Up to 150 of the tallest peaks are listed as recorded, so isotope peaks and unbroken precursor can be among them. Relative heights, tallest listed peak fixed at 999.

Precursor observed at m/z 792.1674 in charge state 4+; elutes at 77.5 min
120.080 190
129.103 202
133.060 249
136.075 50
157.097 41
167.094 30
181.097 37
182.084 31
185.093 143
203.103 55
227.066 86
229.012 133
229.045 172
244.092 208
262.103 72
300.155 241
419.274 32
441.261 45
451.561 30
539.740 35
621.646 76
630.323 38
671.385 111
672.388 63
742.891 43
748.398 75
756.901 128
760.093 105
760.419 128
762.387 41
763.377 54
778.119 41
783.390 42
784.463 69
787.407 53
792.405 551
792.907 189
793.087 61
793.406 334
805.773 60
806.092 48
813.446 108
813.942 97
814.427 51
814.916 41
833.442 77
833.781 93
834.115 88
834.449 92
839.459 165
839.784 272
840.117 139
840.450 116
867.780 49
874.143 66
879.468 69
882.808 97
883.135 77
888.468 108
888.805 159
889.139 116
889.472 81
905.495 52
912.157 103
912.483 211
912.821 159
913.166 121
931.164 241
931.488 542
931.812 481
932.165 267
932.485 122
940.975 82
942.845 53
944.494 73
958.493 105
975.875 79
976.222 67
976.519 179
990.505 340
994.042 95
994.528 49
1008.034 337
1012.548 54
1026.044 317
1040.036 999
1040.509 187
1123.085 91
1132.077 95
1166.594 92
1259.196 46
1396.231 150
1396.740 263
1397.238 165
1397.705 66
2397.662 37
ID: KSRIADLPPANPDHIGGYRLATATFAGIEN
ID confidence: probable
Calculated mass: 3164.6367 Da
Backbone bonds with an ion: 14 of 29
Protein: Electrogenic aspartate/glutamate antiporter SLC25A12, mitochondrial (SLC25A12, O75746)
Protein positions: 622-651
Protein's organism: Homo sapiens
Matched peaks: b27 2+ iso1 (1396.740); y1 (133.060); b27 3+ (931.164); internal IAD (300.155); b26 3+ iso1 (912.483); y2-H2O (244.092); Imm-F (120.080); b24 3+ (839.459); b27 2+ iso2 (1397.238); b25 3+ iso1 (888.805); b26 3+ iso2 (912.821); b27 2+ (1396.231); b14 2+ (756.901); b25 3+ iso2 (889.139); b6 (671.385); b25 3+ (888.468); b15 2+ (813.446); b26 3+ (912.157); b15 2+ iso1 (813.942); b25 3+ iso3 (889.472); b16-NH3 2+ (833.442); b21 3+ (748.398); y2 (262.103); b7 (784.463); y27 2+ (1397.705); b6 iso1 (672.388); b23 3+ (805.773); Imm-Y (136.075); b8 2+ (441.261); y22 3+ (762.387)

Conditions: Sample organism: Homo sapiens. Sample conditions: material: frontal cortex; clinical group: Alzheimer's disease. The digesting enzyme was Lys-N. Spectra were acquired by HCD fragmentation; the instrument was Orbitrap Eclipse.